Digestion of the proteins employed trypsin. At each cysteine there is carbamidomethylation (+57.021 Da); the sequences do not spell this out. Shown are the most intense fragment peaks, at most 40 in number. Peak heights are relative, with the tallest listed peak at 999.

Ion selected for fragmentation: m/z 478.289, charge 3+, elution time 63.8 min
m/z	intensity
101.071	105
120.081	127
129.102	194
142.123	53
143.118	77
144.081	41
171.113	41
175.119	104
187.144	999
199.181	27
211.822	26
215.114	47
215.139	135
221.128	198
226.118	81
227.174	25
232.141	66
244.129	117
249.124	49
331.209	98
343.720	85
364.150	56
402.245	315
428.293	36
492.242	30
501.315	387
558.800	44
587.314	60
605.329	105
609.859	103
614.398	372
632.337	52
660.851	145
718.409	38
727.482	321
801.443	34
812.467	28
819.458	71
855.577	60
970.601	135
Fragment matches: 175.119 = y1, 232.141 = y2, 331.209 = y3, 402.245 = y4, 501.315 = y5, 614.398 = y6, 727.482 = y7, 855.577 = y8, 428.293 = y8++, 970.601 = y9, 609.859 = y11++, 215.139 = b2, 819.458 = b7, 215.114 = y2-NH3, 801.443 = b7-H2O, 187.144 = a2, 143.118 = internal VA-CO, 171.113 = internal VA, 199.181 = internal LI-CO, 221.128 = internal TF-CO, 227.174 = internal LI, 244.129 = internal DK, 249.124 = internal TF, 364.150 = internal TFD, 492.242 = internal TFDK, 120.081 = immonium F
Candidates: {"TITFDKLIVAVGR": "99%"}
Mods: none; Elemental formula: C66H113N17O18; Intensity explained: 79%; Bonds covered: 10 of 12; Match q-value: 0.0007; Observed mass: 1431.845 Da; Cleavage: one end was not made by the enzyme